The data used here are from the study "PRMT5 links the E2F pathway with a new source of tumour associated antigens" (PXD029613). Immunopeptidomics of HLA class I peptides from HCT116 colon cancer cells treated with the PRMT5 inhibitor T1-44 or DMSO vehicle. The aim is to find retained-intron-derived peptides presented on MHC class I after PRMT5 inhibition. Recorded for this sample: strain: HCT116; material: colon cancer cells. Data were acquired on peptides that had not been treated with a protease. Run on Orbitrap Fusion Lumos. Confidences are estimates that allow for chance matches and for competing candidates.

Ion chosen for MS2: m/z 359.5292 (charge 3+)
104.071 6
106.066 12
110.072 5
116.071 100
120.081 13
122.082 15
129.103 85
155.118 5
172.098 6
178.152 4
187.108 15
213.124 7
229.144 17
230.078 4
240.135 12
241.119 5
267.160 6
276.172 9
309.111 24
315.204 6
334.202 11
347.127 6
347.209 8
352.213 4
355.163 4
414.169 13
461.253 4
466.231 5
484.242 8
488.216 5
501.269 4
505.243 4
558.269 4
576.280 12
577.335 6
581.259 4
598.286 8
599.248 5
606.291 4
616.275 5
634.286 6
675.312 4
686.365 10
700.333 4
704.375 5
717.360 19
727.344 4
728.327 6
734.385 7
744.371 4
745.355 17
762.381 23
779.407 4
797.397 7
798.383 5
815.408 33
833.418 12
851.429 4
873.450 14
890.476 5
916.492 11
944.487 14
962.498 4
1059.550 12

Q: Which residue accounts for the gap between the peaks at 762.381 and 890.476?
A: The gap comes to 128.095. The residue that fits is lysine (K), residue mass 128.095.

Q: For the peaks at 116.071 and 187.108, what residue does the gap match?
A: Spacing 71.037 -> alanine (A), residue mass 71.037.

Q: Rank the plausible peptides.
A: KEKDNFKAP [very strong]

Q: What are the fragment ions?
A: 116.07 [y1]; 762.38 [b6]; 745.36 [b6-NH3]; 187.11 [y2]; 873.45 [b7-NH3]; 944.49 [b8-NH3]; 120.08 [immonium F]; 240.14 [b2-H2O]; 484.24 [b4-NH3]; 347.21 [int(FKA)]; 598.29 [b5-NH3]; 734.39 [a6]; 315.20 [y3]; 890.48 [b7]; 241.12 [b2-NH3]; 466.23 [y8-NH3 2+]; 461.25 [int(NFKA)]; 505.24 [int(KDNF)]; 744.37 [b6-H2O]; 501.27 [b4]

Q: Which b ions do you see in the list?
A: b4, b6 and b7.

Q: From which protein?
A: SMC5-SMC6 complex localization factor protein 1 (SLF1, Q9BQI6), residues 177 to 185.

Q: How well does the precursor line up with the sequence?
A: With a calculated m/z of 359.5293, the error comes to -0.4 ppm.

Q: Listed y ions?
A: y1, y2 and y3.